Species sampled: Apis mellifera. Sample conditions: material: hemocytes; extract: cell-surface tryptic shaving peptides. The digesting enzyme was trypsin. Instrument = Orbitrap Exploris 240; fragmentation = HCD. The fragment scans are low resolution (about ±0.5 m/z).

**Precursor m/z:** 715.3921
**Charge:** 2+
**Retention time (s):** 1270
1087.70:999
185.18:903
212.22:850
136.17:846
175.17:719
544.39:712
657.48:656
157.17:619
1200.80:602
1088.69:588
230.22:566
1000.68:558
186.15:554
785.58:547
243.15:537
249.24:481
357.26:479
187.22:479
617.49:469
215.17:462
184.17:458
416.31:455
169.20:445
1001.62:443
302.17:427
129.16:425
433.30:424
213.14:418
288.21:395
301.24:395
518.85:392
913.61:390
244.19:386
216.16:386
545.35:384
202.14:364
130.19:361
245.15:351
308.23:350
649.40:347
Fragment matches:
mz,ion
175.17,y1
288.21,y2
416.31,y3
544.39,y4
657.48,y5
785.58,y6
913.61,y7
1000.68,y8
1087.70,y9
1200.80,y10
230.22,b2
157.17,y1-18
212.22,b2-18
202.14,a2
1001.62,y8 13C
1088.69,y9 13C
Top hit: QTLSSQQLQQLR [99%]
PTMs: none
Monoisotopic mass: 1428.7685 Da
Bonds covered: 10 of 11
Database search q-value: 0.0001